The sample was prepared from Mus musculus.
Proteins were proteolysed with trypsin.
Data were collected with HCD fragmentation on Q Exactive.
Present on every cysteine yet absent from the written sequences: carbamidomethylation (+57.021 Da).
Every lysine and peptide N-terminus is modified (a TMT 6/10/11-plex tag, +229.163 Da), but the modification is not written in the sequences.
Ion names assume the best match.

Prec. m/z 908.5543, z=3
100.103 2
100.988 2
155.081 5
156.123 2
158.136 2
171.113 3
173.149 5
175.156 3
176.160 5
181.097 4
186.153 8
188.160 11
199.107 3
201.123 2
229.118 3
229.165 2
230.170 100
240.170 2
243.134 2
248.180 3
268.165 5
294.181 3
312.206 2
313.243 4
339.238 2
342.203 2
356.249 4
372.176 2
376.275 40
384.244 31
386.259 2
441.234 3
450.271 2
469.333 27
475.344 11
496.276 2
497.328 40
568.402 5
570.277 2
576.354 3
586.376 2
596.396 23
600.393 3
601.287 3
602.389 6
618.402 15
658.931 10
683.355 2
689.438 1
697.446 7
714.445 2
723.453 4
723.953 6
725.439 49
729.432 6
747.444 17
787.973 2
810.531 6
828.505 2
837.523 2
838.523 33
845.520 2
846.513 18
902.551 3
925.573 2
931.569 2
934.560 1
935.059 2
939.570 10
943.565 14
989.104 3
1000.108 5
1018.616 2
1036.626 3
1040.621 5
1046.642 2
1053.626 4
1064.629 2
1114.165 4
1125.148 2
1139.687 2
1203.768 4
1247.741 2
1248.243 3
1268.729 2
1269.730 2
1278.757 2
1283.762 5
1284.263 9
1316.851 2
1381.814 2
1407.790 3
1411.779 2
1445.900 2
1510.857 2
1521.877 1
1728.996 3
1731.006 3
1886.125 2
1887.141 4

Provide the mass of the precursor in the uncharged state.
2722.641 Da. Working: subtract the proton mass 1.00728 from the m/z, then multiply by 3.

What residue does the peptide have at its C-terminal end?
Lysine [K].

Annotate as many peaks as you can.
m/z 376.275: y1
m/z 475.344: y2
m/z 618.402: y3
m/z 747.444: y4
m/z 846.513: y5
m/z 1203.768: y6
m/z 602.389: y6++
m/z 1316.851: y7
m/z 658.931: y7++
m/z 1445.900: y8
m/z 723.453: y8++
m/z 787.973: y9++
m/z 1886.125: y12
m/z 943.565: y12++
m/z 1000.108: y13++
m/z 1064.629: y14++
m/z 1114.165: y15++
m/z 384.244: b2
m/z 497.328: b3
m/z 596.396: b4
m/z 725.439: b5
m/z 838.523: b6
m/z 1036.626: b8
m/z 1278.757: b10
m/z 1407.790: b11
m/z 939.570: b13++
m/z 989.104: b14++
m/z 1053.626: b15++
m/z 1125.148: b16++
m/z 600.393: y3-H2O
m/z 729.432: y4-H2O
m/z 828.505: y5-H2O
m/z 714.445: y8-H2O++
m/z 934.560: y12-H2O++
m/z 935.059: y12-NH3++
m/z 1018.616: b8-H2O
m/z 356.249: a2
m/z 469.333: a3
m/z 568.402: a4
m/z 697.446: a5
m/z 810.531: a6
m/z 902.551: prec-H2O+++
m/z 171.113: int. GI
m/z 181.097: int. PT-H2O
m/z 199.107: int. PT
m/z 201.123: int. VE-CO
m/z 229.118: int. VE
m/z 243.134: int. EL
m/z 342.203: int. IVE
m/z 372.176: int. LEE
m/z 441.234: int. ELPT
m/z 570.277: int. PTLEE
m/z 586.376: int. KVE
m/z 230.170: intact tag
m/z 723.953: y8++ isotope
m/z 1887.141: y12 isotope

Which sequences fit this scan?
PGIVELPTLEELKVEE(me)VK (highly likely, 90%)

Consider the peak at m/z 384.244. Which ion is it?
m/z 384.244 represents b2, namely the first 2 residues (PG), charge 1+.

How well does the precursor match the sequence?
Expected m/z 908.5520; deviation +2.6 ppm.